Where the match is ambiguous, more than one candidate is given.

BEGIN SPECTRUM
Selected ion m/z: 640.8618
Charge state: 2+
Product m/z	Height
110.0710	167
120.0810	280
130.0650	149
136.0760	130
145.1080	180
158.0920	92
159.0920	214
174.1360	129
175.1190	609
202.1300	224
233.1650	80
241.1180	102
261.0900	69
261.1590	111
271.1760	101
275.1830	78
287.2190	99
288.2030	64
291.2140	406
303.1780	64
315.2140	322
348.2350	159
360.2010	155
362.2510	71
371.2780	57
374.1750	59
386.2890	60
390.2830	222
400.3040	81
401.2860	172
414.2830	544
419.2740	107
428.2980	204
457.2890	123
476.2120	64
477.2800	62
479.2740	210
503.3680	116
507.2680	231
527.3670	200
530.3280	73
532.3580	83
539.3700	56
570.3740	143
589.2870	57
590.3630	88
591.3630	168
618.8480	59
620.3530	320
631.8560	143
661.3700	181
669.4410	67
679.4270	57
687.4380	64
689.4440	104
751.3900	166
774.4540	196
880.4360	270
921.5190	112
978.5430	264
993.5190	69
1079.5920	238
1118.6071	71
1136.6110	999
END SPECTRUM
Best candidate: (+144.10)-GTGFLMELLR
P(correct): 99%
Chemical formula: C55[13C]3H97N14[15N]O15S
Monoisotopic mass: 1279.7080 Da
Error: +0.8 ppm
Explained intensity: 44%
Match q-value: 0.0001
Protein: long-chain-fatty-acid--CoA ligase (Acsbg3, Q08EE8)
Taxon: Mus musculus
Precursor neutral mass: 1279.709 Da
What each peak is:
120.0810  imm. F
145.1080  cleaved tag
158.0920  y1-NH3
174.1360  a1
175.1190  y1
202.1300  b1
271.1760  y2-NH3
275.1830  a2
288.2030  y2
303.1780  b2
360.2010  b3
374.1750  int. LME
401.2860  y3
479.2740  a4
507.2680  b4
530.3280  y4
620.3530  b5
631.8560  precursor-H2O²⁺
661.3700  y5
751.3900  b6
774.4540  y6
880.4360  b7
921.5190  y7
978.5430  y8
993.5190  b8
1079.5920  y9

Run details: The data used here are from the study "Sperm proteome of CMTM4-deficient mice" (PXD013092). This one is from Mus musculus. Cmtm4 knockout mice made by CRISPR-Cas9 show male infertility. Sperm proteins from pooled knockout and wild-type mice were compared by iTRAQ-labelled quantitative proteomics. Sample details: material: sperm; itraq mix: Cmtm4 knockout and wild type. Proteolysis: trypsin. The mass spectrometer was Q Exactive.